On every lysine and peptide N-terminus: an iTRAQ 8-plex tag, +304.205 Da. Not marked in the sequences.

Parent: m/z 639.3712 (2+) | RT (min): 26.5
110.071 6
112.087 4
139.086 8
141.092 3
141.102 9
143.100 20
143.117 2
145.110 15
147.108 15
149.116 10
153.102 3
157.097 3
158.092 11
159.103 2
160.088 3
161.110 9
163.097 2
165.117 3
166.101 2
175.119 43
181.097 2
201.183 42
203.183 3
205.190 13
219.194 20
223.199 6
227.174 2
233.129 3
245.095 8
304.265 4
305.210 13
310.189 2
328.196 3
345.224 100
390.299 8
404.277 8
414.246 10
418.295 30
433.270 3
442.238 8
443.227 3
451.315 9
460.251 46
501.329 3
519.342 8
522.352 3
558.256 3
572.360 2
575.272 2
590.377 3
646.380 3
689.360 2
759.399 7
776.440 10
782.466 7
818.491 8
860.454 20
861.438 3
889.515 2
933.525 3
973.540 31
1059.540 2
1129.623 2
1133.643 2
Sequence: LTALDN(+0.98)GLR (secure)
Precursor mass error: -1.2 ppm
Matched intensity: 51%
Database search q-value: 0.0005
Protein match: Mitochondrial-processing peptidase subunit beta (A0A3Q1EBC9)
Location: 48-56
Explained peaks: 112.087 = R-NH3 immonium; 158.092 = y(1)-NH3; 175.119 = y(1); 305.210 = intact tag; 328.196 = y(3)-NH3; 345.224 = y(3); 390.299 = a(1); 418.295 = b(1); 442.238 = y(4)-H2O; 443.227 = y(4)-NH3; 460.251 = y(4); 501.329 = b(2)-H2O; 519.342 = b(2); 558.256 = y(5)-NH3; 572.360 = b(3)-H2O; 575.272 = y(5); 590.377 = b(3); 759.399 = y(7); 818.491 = b(5); 860.454 = y(8); 933.525 = b(6)

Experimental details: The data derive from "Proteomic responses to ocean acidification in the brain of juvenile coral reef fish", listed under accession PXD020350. Taxon: Acanthochromis polyacanthus. Conditions of this sample: material: whole brain; time: juvenile, 5 weeks old; extract: protein, tryptic peptides, SCX fractionated; mixed channels: control and elevated CO2 (short-term, long-term, inter-generational) for sensitive and tolerant parental phenotypes. The sample was digested using trypsin. Instrument = Q Exactive HF.